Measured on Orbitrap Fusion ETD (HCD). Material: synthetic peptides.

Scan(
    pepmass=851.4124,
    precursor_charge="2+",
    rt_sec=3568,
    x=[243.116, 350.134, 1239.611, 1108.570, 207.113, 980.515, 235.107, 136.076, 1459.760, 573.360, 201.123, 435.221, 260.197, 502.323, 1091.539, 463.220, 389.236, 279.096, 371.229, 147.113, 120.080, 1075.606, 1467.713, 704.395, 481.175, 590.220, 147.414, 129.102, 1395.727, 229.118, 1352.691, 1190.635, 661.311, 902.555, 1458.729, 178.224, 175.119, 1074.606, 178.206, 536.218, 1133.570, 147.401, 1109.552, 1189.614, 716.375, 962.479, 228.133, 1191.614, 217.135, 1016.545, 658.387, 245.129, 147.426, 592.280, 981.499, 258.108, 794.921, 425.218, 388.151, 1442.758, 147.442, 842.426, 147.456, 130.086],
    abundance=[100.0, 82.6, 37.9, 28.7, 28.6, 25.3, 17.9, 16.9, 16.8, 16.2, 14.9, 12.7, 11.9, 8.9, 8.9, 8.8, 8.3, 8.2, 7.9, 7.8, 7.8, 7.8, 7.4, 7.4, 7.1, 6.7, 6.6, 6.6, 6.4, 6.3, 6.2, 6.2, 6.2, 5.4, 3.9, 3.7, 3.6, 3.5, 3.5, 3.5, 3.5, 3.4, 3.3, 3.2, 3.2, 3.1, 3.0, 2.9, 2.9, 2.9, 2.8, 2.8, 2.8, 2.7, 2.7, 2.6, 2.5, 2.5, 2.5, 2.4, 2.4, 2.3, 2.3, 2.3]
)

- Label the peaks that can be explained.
  y1 +K at 147.11 | y2 +L at 260.20 | y3 +E at 389.24 | y4 +L at 502.32 | y5 +A at 573.36 | y6 +M at 704.40 | y8 +EF at 980.52 | y9 +Q at 1108.57 | y10 +M at 1239.61 | y11 +I at 1352.69 | y12 +D at 1467.71 | b2 +AY at 235.11 | b3 +D at 350.13 | b4 +I at 463.22 | y1-H2O at 129.10 | y1-NH3 at 130.09 | y3-H2O at 371.23 | y9-NH3 at 1091.54 | a2 at 207.11 | a4 at 435.22 | DI-CO internal at 201.12 | IM-CO internal at 217.14 | DI internal at 229.12 | IM internal at 245.13 | QE internal at 258.11 | YD internal at 279.10 | MQEF internal at 536.22 | imm F at 120.08 | imm Y at 136.08

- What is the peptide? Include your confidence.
  AYDIMQEFMALELK
Estimated probability: 0.99

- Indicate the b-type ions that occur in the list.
  b2, b3 and b4.

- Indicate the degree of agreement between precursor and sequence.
  A theoretical m/z of 851.4150 puts the error at -3.0 ppm.

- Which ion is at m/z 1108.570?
  That's y9 at m/z 1108.570, in other words the last 9 residues (QEFMALELK), charge 1+.

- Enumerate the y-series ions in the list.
  y1, y2, y3, y4, y5, y6, y8, y9, y10, y11 and y12.